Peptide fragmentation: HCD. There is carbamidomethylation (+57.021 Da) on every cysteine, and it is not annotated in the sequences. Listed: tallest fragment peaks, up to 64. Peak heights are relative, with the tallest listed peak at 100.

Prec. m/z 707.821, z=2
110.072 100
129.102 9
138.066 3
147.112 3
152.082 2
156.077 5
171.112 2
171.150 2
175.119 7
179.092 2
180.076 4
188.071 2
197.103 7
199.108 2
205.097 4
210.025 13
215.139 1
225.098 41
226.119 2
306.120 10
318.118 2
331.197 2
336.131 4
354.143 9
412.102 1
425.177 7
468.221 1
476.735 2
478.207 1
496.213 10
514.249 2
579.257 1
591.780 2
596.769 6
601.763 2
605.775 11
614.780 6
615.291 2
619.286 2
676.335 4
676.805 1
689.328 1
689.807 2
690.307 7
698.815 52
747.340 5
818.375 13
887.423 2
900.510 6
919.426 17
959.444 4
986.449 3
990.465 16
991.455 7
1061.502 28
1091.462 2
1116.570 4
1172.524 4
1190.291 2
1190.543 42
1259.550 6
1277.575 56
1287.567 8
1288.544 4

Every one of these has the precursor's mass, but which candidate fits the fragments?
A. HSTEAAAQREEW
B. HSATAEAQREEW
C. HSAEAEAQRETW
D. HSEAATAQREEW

HSEAATAQREEW, option D. b and y ions matched to peaks: 9 for A, 10 for B, 9 for C and 15 for D.

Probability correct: 0.99
Annotated peaks: 110.072 immonium H, 197.103 a2, 205.097 y1, 225.098 b2, 336.131 b3-H2O, 354.143 b3, 425.177 b4, 468.221 b9-NH3++, 476.735 b9++, 478.207 b5-H2O, 496.213 b5, 579.257 b6-H2O, 596.769 b11-H2O++, 605.775 b11++, 619.286 y4, 698.815 precursor-H2O++, 747.340 y5, 818.375 y6, 919.426 y7, 990.465 y8, 1061.502 y9, 1172.524 y10-H2O, 1190.543 y10, 1259.550 y11-H2O, 1277.575 y11